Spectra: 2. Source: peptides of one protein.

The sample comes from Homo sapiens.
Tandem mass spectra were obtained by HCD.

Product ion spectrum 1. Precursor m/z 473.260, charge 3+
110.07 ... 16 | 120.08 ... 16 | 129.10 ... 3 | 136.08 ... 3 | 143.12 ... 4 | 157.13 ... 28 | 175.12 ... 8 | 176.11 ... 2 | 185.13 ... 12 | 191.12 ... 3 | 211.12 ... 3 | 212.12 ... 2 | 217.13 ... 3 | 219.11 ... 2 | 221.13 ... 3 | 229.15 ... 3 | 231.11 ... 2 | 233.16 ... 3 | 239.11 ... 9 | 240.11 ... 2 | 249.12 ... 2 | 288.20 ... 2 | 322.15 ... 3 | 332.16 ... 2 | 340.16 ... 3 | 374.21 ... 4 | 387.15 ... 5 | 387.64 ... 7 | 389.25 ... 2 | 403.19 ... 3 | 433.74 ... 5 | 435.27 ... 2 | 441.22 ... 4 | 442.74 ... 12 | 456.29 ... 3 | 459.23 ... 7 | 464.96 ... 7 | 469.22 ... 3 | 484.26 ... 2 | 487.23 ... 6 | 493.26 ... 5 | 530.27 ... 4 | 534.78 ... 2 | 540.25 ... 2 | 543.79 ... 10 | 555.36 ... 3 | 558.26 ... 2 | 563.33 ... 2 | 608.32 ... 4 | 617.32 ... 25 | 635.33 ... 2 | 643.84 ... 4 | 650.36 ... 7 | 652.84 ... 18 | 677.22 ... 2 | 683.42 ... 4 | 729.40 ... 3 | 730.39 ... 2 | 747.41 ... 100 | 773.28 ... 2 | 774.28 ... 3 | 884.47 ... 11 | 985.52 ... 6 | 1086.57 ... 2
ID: LAFTTHPSQFLR (confident)
Interpreted peaks:
y1: 175.12
y2: 288.20
y3: 435.27
y4: 563.33
y5: 650.36
y6: 747.41
y6++: 374.21
y7: 884.47
y7++: 442.74
y8: 985.52
y8++: 493.26
y9: 1086.57
y9++: 543.79
y10++: 617.32
y11++: 652.84
b2: 185.13
y6-H2O: 729.40
y6-NH3: 730.39
y7-H2O++: 433.74
y8-H2O++: 484.26
y9-H2O++: 534.78
y10-H2O++: 608.32
y11-H2O++: 643.84
a2: 157.13
int(AF-CO): 191.12
int(TH-CO): 211.12
int(AF): 219.11
int(FT-CO): 221.13
int(FT-H2O): 231.11
int(TH): 239.11
int(FT): 249.12
int(HPS): 322.15
int(TTH): 340.16
int(FTTH): 487.23
immonium H: 110.07
immonium F: 120.08

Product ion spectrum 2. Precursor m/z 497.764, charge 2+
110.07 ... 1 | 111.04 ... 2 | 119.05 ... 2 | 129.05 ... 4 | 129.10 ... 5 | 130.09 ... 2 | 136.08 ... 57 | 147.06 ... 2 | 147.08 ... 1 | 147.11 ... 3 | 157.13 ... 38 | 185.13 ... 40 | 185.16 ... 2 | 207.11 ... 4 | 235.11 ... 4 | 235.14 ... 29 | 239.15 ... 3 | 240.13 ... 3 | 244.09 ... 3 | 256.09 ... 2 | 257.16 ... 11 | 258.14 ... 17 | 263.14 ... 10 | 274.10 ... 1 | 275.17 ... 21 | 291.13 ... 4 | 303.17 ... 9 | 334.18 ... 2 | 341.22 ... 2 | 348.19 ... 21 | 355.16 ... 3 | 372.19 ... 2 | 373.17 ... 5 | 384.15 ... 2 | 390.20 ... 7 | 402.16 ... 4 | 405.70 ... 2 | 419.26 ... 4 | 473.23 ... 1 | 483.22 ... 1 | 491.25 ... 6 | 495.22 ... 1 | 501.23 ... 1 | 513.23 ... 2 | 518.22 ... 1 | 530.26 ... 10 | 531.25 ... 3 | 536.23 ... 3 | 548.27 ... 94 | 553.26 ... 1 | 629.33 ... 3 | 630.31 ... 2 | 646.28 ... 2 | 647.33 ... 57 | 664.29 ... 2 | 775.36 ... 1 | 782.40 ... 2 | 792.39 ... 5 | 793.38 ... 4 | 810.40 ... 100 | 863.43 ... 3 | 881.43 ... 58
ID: IAYVGTDQK (confident)
Interpreted peaks:
y1: 147.11
y2: 275.17
y3: 390.20
y4: 491.25
y5: 548.27
y6: 647.33
y7: 810.40
y7++: 405.70
y8: 881.43
b2: 185.13
b3: 348.19
y1-H2O: 129.10
y1-NH3: 130.09
y2-H2O: 257.16
y2-NH3: 258.14
y3-H2O: 372.19
y3-NH3: 373.17
y4-H2O: 473.23
y5-H2O: 530.26
y6-NH3: 630.31
y7-H2O: 792.39
y7-NH3: 793.38
y8-H2O: 863.43
a2: 157.13
int(AY-CO): 207.11
int(AY): 235.11
int(YV-CO): 235.14
int(DQ): 244.09
int(GTD-H2O): 256.09
int(YV): 263.14
int(GTD): 274.10
int(AYV): 334.18
int(GTDQ): 402.16
immonium Y: 136.08

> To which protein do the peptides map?
Exportin-5 (XPO5, Q9HAV4).

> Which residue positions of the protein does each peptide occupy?
LAFTTHPSQFLR (357-368), IAYVGTDQK (696-704).

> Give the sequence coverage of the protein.
In residues: 21 of 1204, or 2%.